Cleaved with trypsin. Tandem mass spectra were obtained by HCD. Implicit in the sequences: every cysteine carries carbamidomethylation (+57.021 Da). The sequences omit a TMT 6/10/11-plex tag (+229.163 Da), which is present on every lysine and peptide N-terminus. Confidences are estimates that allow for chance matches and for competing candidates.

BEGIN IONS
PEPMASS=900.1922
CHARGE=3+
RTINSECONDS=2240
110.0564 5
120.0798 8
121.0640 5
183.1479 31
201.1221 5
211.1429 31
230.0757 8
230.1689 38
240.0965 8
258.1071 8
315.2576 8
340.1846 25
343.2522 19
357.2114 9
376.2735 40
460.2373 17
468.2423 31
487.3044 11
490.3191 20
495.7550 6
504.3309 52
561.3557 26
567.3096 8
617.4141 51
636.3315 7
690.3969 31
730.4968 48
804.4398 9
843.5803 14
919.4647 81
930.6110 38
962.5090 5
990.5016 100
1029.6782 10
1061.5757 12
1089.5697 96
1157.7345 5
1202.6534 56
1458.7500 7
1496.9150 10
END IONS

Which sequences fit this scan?
IFAENDAVIPLEQVSILIQK [very strong, 99%]

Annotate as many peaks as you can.
immonium F = 120.08 | internal IP-CO = 183.15 | internal SI = 201.12 | internal IP = 211.14 | internal ND = 230.08 | intact tag = 230.17 | internal EQ-H2O = 240.10 | internal EQ = 258.11 | a1 = 315.26 | internal PLE = 340.18 | b1 = 343.25 | y1 = 376.27 | internal PLEQ = 468.24 | y2-NH3 = 487.30 | b2 = 490.32 | y2 = 504.33 | b3 = 561.36 | internal PLEQV = 567.31 | y3 = 617.41 | b4 = 690.40 | y4 = 730.50 | b5 = 804.44 | y5 = 843.58 | b6 = 919.46 | y6 = 930.61 | a7 = 962.51 | b7 = 990.50 | y7 = 1029.68 | a8 = 1061.58 | b8 = 1089.57 | y8 = 1157.73 | b9 = 1202.65 | y11 = 1496.92

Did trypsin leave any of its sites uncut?
It has none.